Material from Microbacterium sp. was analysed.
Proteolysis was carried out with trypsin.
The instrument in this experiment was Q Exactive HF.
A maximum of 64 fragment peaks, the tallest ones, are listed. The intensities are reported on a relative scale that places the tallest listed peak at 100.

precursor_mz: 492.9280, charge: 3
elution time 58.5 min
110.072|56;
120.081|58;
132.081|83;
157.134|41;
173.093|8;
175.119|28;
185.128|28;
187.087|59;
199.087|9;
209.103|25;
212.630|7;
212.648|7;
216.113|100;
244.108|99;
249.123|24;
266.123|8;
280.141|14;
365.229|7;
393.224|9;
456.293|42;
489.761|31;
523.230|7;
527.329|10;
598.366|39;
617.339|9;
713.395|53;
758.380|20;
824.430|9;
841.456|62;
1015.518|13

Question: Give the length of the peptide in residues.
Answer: 14 residues long.

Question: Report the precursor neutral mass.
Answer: It comes to 1475.762 Da, via (m/z − 1.00728) × 3.

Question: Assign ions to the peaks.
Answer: 110.07: H immonium, 157.13: internal LA-CO, 175.12: y1, 185.13: internal LA, 209.10: internal AH, 216.11: a2, 244.11: b2, 266.12: internal HQ, 280.14: internal AAH, 393.22: internal LAAH, 456.29: y4, 489.76: y9²⁺, 527.33: y5, 598.37: y6, 617.34: y12²⁺, 713.40: y7, 824.43: y8-NH3, 841.46: y8

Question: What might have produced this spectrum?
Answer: GWLAAHQDAAPALR (99%)